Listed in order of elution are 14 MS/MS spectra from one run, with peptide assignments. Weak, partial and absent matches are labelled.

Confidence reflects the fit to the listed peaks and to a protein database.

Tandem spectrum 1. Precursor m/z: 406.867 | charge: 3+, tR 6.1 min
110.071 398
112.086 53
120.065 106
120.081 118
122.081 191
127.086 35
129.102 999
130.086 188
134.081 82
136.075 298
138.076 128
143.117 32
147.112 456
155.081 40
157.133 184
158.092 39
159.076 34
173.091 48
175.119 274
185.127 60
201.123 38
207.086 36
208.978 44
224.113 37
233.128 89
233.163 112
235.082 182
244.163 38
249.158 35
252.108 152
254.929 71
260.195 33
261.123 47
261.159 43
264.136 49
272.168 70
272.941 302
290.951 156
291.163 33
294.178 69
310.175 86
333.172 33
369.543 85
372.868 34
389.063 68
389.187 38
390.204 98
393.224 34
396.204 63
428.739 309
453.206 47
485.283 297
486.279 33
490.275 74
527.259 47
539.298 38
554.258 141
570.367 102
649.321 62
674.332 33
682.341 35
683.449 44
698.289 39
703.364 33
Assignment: GKETEFHNTR (prob. 90%)
PTMs: none
Calculated monoisotopic mass: 1217.5789 Da
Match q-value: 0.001
Precursor neutral mass: 1217.579 Da
Order not fixed by the main ion series: G1-E5, N8-T9
Annotation: imm H 110.071; imm R-NH3 112.086; imm F 120.081; y1-NH3 158.092; y1 175.119; y4++ 264.136; y3 390.204; y4 527.259; y5 674.332

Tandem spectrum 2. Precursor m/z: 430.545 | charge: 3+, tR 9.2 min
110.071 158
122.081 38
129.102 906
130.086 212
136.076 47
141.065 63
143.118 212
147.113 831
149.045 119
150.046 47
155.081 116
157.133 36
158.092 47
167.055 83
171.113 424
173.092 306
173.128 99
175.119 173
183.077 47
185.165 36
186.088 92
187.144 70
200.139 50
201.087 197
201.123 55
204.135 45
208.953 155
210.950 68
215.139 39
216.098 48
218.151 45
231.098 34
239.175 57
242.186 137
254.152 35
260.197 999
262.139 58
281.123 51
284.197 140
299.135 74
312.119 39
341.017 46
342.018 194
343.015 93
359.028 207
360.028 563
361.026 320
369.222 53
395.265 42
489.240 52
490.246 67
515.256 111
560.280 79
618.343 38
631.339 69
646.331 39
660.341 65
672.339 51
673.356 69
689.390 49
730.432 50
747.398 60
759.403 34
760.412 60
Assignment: AEEAEAAKVEDK (prob. 99%)
PTMs: none
Calculated monoisotopic mass: 1288.6147 Da
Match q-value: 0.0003
Precursor neutral mass: 1288.613 Da
Order not fixed by the main ion series: A1-E2, E3-E5, V9-E10
Annotation: y1-H2O 129.102; y1-NH3 130.086; y1 147.113; a2 173.092; b2-H2O 183.077; b2 201.087; y2 262.139; b3-H2O 312.119; y4 490.246; y5 618.343; y6 689.390; y7 760.412

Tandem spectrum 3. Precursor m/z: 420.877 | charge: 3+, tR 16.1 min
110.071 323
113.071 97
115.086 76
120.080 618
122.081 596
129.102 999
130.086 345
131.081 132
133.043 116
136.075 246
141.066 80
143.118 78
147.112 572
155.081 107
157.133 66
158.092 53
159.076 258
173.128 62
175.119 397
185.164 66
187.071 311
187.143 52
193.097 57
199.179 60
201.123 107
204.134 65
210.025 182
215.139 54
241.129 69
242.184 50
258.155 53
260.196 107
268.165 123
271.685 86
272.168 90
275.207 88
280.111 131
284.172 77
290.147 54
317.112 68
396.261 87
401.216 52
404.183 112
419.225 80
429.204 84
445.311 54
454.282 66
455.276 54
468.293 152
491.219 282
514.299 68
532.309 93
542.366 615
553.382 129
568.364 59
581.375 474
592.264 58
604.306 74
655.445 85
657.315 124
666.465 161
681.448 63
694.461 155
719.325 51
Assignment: KNEGIDLSNDR (prob. 90%)
PTMs: none
Calculated monoisotopic mass: 1259.6106 Da
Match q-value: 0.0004
Precursor neutral mass: 1259.609 Da
Order not fixed by the main ion series: K1-G4
Annotation: b2-H2O++ 113.071; y1-NH3 158.092; y1 175.119; y2 290.147; y3 404.183; b4 429.204; y4 491.219; y5 604.306; b6 657.315; y6 719.325

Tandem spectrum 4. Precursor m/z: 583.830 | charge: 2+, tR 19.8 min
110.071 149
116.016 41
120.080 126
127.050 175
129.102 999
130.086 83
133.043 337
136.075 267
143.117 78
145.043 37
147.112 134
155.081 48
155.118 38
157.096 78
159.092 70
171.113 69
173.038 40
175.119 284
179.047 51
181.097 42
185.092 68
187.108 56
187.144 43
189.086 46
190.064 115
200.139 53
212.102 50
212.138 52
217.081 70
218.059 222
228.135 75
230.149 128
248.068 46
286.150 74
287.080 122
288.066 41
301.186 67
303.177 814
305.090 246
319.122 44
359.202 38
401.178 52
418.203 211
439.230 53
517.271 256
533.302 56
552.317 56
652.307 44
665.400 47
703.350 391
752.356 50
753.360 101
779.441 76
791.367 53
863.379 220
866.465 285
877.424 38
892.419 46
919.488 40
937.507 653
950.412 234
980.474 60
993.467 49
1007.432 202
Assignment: TKASNLLYTR (prob. 99%)
PTMs: none
Calculated monoisotopic mass: 1165.6455 Da
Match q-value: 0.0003
Precursor neutral mass: 1165.645 Da
Order not fixed by the main ion series: Y8-T9
Annotation: imm Y 136.075; y1 175.119; b2-H2O 212.138; b2 230.149; b3 301.186; y3 439.230; y9++ 533.302; y4 552.317; y5 665.400; y6 779.441; y7 866.465; y8-H2O 919.488; y8 937.507
Probable second peptide in the scan: C[Carbamidomethyl]GSC[Carbamidomethyl]WVDQR [z=2] - b2 218.059; y2 303.177; b3 305.090; y3 418.203; y4 517.271; y5 703.350; y6 863.379; y7 950.412; y8 1007.432

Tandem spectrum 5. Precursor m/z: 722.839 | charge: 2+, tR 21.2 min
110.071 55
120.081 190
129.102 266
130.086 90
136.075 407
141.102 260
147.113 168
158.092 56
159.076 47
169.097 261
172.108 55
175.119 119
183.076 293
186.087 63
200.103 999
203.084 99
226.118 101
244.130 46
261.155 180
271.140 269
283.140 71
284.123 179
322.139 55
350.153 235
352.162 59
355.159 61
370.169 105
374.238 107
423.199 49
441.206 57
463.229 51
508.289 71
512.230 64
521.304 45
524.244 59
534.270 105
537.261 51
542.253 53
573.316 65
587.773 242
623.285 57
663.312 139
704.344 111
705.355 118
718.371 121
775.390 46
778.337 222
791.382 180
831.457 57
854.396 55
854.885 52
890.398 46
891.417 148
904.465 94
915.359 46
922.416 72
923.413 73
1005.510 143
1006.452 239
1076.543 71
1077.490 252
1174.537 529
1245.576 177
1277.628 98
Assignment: AQAPADIDEC[Carbamidomethyl]NLK (prob. 95%)
PTMs: carbamidomethylation on C10
Calculated monoisotopic mass: 1443.6664 Da
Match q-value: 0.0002
Precursor neutral mass: 1443.663 Da
Order not fixed by the main ion series: A1-Q2, N11-L12
Annotation: y1-H2O 129.102; y1-NH3 130.086; internal AP-CO 141.102; y1 147.113; internal AP 169.097; a2 172.108; b2-NH3 183.076; b2 200.103; b3 271.140; internal PAD 284.123; internal APAD 355.159; y3 374.238; y4 534.270; y10++ 587.773; y11++ 623.285; y5 663.312; y6 778.337; y7 891.417; y8 1006.452; y9 1077.490; y10 1174.537; y11 1245.576

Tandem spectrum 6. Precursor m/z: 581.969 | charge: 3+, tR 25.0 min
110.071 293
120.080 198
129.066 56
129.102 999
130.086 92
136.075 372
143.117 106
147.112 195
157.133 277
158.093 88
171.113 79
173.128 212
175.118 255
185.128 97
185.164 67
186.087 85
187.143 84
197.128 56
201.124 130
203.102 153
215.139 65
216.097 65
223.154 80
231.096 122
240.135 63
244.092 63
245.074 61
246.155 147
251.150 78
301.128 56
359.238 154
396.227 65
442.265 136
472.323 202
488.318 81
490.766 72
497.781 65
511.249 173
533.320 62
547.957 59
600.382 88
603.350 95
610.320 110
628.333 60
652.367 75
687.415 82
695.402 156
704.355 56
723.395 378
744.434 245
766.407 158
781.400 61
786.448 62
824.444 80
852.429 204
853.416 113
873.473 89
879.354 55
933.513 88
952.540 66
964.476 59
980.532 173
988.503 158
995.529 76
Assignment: EGKVDVQDEGSQLIAR (prob. 99%)
PTMs: none
Calculated monoisotopic mass: 1742.8799 Da
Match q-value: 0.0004
Precursor neutral mass: 1742.885 Da
Order not fixed by the main ion series: E1-V6
Annotation: y1-NH3 158.093; y1 175.118; y2 246.155; y3 359.238; b4-H2O 396.227; internal KVDV 442.265; y4 472.323; b5-H2O 511.249; y5 600.382; b6-H2O 610.320; b6 628.333; y6 687.415; y7 744.434; y8 873.473; y9 988.503

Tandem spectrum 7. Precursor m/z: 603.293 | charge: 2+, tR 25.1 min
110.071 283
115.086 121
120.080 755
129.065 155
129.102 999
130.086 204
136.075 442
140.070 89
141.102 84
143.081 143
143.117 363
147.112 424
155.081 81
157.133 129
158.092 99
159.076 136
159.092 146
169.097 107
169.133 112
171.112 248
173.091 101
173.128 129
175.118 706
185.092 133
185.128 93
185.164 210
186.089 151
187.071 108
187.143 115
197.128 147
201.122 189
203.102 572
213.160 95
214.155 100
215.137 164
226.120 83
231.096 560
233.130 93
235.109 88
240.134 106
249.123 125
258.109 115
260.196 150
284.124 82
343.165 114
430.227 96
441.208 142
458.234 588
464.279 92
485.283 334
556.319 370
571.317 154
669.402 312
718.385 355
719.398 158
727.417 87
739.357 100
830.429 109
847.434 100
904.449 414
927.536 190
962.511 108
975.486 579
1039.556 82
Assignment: TEAGEFIPADR (prob. 99%)
PTMs: none
Calculated monoisotopic mass: 1204.5724 Da
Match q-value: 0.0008
Precursor neutral mass: 1204.571 Da
Order not fixed by the main ion series: T1-E2, P8-D10
Annotation: imm F 120.080; y1-NH3 158.092; y1 175.118; a2 203.102; b2 231.096; internal EAG 258.109; b3-H2O 284.124; y4-NH3 441.208; y4 458.234; y5 571.317; y6 718.385; y7 847.434; y8 904.449; y9 975.486

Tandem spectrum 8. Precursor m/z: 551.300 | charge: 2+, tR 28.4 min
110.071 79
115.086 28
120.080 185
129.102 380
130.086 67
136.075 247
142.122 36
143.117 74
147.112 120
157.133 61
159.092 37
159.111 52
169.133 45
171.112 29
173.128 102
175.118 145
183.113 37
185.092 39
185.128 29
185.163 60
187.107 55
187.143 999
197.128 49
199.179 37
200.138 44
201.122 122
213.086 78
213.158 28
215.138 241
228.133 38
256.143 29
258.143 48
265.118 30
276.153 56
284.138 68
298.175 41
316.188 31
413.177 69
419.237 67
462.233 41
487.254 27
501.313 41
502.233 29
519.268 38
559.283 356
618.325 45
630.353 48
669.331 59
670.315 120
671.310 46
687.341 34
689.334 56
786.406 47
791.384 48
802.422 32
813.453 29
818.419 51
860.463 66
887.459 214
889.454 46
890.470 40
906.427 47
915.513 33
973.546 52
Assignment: TLTVQPWEK (prob. 99%)
PTMs: none
Calculated monoisotopic mass: 1100.5866 Da
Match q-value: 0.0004
Precursor neutral mass: 1100.585 Da
Order not fixed by the main ion series: T1-L2
Annotation: y1-H2O 129.102; y1-NH3 130.086; y1 147.112; imm W 159.092; internal TV-CO 173.128; internal TV-H2O 183.113; a2 187.143; b2-H2O 197.128; internal VQ-CO 200.138; internal TV 201.122; b2 215.138; internal VQ 228.133; internal PW-CO 256.143; y2-H2O 258.143; y2 276.153; internal PW 284.138; b3-H2O 298.175; b3 316.188; internal PWE 413.177; y3 462.233; y4 559.283; y5-H2O 669.331; y5-NH3 670.315; y5 687.341; y6 786.406; y7 887.459

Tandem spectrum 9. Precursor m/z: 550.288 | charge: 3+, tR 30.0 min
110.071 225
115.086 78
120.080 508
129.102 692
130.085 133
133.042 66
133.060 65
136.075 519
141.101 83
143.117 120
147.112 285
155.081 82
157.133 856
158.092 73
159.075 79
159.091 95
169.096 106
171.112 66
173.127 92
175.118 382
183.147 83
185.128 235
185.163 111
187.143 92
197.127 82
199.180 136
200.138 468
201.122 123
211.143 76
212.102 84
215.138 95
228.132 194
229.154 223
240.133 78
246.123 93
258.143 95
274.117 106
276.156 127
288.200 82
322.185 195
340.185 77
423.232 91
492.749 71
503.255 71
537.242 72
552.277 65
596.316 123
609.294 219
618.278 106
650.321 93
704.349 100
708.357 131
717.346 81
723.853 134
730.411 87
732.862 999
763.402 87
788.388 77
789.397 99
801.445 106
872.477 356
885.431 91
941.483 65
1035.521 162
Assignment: ALGTDRPVMVGETFR (prob. 99%)
PTMs: none
Calculated monoisotopic mass: 1647.8403 Da
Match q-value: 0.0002
Precursor neutral mass: 1647.842 Da
Order not fixed by the main ion series: T4-D5, P7-M9
Annotation: imm F 120.080; internal LG-CO 143.117; a2 157.133; y1-NH3 158.092; internal GT 159.075; internal LG 171.112; y1 175.118; b2 185.128; internal PV 197.127; y2 322.185; y3 423.232; y4 552.277; y10++ 596.316; y5 609.294; y12++ 704.349; y6 708.357; y13-H2O++ 723.853; y13++ 732.862; y14++ 789.397; b9 941.483; y9 1035.521

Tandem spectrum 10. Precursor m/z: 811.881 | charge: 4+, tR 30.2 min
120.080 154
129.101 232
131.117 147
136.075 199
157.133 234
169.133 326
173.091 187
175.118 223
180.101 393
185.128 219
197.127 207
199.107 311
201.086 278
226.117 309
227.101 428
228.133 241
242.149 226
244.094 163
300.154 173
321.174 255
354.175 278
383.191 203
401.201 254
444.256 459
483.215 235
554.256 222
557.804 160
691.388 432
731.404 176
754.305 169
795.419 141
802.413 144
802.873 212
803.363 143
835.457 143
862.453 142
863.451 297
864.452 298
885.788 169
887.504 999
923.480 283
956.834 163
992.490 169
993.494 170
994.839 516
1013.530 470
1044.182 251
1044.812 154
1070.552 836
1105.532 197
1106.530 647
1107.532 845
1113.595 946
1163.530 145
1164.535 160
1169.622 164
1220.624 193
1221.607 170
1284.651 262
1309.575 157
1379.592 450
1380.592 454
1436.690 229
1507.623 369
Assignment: AENENAQHQDNQQPQQEAAPEPVFQLQR (prob. 60%) / anything else (prob. 40%)
Precursor neutral mass: 3243.495 Da
Annotation: imm F 120.080; a2 173.091; y1 175.118; b2 201.086; internal QQP 354.175; y7++ 444.256; internal PQQE 483.215; internal PQQEA 554.256; y5 691.388; b13++ 754.305; y7 887.504; y9 1113.595; b13 1507.623

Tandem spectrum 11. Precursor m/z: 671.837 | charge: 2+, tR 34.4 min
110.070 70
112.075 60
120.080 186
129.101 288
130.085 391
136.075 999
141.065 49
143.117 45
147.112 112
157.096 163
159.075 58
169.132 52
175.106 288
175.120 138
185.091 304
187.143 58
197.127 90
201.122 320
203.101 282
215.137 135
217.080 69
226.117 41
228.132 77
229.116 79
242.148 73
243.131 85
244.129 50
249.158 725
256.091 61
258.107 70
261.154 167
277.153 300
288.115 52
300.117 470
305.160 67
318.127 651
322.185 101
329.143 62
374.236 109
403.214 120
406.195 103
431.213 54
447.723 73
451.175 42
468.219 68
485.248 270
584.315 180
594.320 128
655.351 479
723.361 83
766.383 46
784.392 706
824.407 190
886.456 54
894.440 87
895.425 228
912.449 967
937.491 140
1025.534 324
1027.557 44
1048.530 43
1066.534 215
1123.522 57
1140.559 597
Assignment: TTDIQEAVYFR (prob. 99%)
PTMs: none
Calculated monoisotopic mass: 1341.6565 Da
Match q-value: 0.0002
Precursor neutral mass: 1341.659 Da
Order not fixed by the main ion series: none
Annotation: imm F 120.080; imm Y 136.075; a2 175.106; y1 175.120; b2-H2O 185.091; internal DI-CO 201.122; b2 203.101; internal TD 217.080; internal DI 229.116; internal IQ 242.148; internal QE 258.107; b3-H2O 300.117; y2-NH3 305.160; b3 318.127; y2 322.185; internal QEA 329.143; a4 403.214; b4 431.213; y7-H2O++ 447.723; y3-NH3 468.219; y3 485.248; y4 584.315; y5 655.351; y6-H2O 766.383; y6 784.392; y7-H2O 894.440; y7-NH3 895.425; y7 912.449; y8 1025.534; y9-NH3 1123.522; y9 1140.559

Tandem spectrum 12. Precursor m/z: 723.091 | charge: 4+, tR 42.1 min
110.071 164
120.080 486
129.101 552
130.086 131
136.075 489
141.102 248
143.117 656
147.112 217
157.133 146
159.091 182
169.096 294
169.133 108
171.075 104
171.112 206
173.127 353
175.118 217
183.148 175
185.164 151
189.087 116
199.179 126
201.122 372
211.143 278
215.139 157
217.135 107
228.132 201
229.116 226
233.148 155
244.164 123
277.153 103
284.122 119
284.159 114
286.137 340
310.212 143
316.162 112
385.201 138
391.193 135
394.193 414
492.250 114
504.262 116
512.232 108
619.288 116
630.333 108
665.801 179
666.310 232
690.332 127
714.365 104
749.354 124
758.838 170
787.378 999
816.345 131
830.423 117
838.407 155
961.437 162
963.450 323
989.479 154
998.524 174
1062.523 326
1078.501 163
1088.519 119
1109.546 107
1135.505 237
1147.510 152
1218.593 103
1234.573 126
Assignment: GIPAFSIYGHDVQDADDTSIPADVEEK (prob. 60%) / anything else (prob. 40%)
Precursor neutral mass: 2888.335 Da
Annotation: imm H 110.071; imm F 120.080; y1-H2O 129.101; y1-NH3 130.086; imm Y 136.075; a2 143.117; y1 147.112; b2 171.112; internal PAD 284.122; internal ADV 286.137; internal PAF 316.162; y7++ 394.193; y4 504.262; internal PADVE 512.232; y5 619.288; y6 690.332; y7 787.378

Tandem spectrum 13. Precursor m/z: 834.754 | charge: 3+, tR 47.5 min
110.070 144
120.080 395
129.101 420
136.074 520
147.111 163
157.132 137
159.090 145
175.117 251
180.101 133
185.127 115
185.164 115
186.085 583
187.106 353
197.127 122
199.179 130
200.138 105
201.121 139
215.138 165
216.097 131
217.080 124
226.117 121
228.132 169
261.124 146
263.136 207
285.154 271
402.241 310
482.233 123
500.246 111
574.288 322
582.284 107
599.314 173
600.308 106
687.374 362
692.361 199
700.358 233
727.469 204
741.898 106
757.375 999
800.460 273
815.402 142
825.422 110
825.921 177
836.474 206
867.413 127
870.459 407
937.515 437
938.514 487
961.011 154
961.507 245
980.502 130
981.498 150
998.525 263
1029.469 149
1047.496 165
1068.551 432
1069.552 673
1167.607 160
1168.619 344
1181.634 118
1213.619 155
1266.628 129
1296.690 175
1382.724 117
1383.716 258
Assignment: TDLDKLEMTIETNGAIGPEDALR (prob. 90%)
PTMs: none
Calculated monoisotopic mass: 2501.2319 Da
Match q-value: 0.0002
Precursor neutral mass: 2501.240 Da
Order not fixed by the main ion series: T1-D2, L3-E7, M8-T9, I10-E11, T12-N13, G14-A15, P18-L22
Annotation: y1 175.117; b2 217.080; y6 700.358; y7 757.375; b7 815.402; y8 870.459; y10-H2O 980.502; y10-NH3 981.498; y10 998.525; b9-H2O 1029.469; b9 1047.496; y12 1213.619
Probable second peptide in the scan: ANVSQVMHIIGDVAGR [z=2] - b2 186.085; b3 285.154; y4 402.241; b5 500.246; y6 574.288; b6 599.314; y7 687.374; y8 800.460; b8 867.413; y9 937.515; y10 1068.551

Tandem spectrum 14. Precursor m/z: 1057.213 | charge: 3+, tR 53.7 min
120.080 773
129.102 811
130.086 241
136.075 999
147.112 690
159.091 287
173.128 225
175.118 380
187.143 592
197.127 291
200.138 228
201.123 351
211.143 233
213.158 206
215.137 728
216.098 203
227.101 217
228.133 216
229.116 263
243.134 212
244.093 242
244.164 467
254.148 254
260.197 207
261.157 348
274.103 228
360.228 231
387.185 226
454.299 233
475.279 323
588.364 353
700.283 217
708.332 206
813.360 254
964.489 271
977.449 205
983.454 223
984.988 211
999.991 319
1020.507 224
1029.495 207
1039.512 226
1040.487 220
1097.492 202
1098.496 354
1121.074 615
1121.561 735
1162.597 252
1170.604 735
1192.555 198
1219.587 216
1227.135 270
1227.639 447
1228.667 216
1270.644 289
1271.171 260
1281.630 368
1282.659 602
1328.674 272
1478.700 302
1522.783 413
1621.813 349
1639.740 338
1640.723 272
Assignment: LTGDENSIVEIANYQTGDKDFSAILTNIK (prob. 90%)
PTMs: none
Calculated monoisotopic mass: 3168.5827 Da
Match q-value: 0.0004
Precursor neutral mass: 3168.617 Da
Order not fixed by the main ion series: L1-T2, G3-D4, E5-N6, E10-I11, N13-Q15, T16-I24, T26-N27
Annotation: imm F 120.080; y1-H2O 129.102; y1-NH3 130.086; imm Y 136.075; y1 147.112; internal SI-CO 173.128; a2 187.143; b2-H2O 197.127; internal NI-CO 200.138; internal SI 201.123; internal IV 213.158; b2 215.137; internal TN 216.098; internal NI 228.133; internal VE 229.116; internal EI 243.134; a3 244.164; b3-H2O 254.148; y2 260.197; internal TGD 274.103; b4 387.185; y4 475.279; y5 588.364; b7-NH3 700.283; b8-NH3 813.360; y17++ 964.489; y18++ 999.991; b10-H2O 1040.487; y20++ 1121.074; y21++ 1170.604; y22++ 1227.135; y22++ iso1 1227.639; y23++ 1270.644; y14 1522.783

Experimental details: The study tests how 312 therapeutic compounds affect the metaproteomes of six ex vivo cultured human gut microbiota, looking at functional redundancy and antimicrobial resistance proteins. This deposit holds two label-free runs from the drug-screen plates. The sample: organism: human gut metagenome; material: feces (ex vivo cultured gut microbiota). The digest was prepared with trypsin. Mass spectrometer: Orbitrap Exploris 480. Fragmentation method: HCD.